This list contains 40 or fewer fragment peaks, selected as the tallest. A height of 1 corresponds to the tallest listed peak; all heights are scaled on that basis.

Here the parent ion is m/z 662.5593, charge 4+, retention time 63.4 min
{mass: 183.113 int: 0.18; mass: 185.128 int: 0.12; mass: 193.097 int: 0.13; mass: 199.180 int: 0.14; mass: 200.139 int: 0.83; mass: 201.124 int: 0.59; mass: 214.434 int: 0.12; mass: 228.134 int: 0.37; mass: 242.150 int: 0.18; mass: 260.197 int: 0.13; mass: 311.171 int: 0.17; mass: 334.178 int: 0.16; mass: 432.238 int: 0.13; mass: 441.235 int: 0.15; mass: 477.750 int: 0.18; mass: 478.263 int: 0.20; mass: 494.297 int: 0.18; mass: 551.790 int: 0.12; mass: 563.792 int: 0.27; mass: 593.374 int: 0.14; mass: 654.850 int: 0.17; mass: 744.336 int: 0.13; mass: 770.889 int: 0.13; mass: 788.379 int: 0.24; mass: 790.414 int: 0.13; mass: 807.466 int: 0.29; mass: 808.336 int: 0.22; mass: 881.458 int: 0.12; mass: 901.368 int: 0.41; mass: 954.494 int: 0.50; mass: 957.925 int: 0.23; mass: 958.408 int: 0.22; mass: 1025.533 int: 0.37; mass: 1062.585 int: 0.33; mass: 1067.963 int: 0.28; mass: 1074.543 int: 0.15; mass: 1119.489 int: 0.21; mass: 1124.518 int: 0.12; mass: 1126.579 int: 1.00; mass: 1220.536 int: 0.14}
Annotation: 788.38: y6, 1119.49: y9 +SED, 1220.54: y10 +T, 808.34: y13++ +EEH, 901.37: y14++ +W, 957.93: y15++ +I, 1067.96: y17++ +GY, 1124.52: y18++ +I, 228.13: b2 +NL, 311.17: b3-H2O, 200.14: a2, 242.15: internal AIG, 334.18: internal IGY
Possible peptides:
#1 NLTAIGYIWEEHTSEDHFQNSR, 90%
Modifications: none | Elemental formula: C116H167N33O39 | Calculated monoisotopic mass: 2646.2099 Da | Intensity explained: 36% | Neutral mass: 2646.208 Da | Order taken from the database: N1-L2, T3-A4, G6-Y7, E10-H12, S14-D16, H17-R22

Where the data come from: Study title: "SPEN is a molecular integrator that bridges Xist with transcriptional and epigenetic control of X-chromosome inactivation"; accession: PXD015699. The sample was obtained from Mus musculus. Recorded for this sample: material: nuclear extract; extract: GFP-trap immunoprecipitate. enzyme=trypsin. Peptides were fragmented with HCD and the spectra were recorded on Q Exactive HF-X.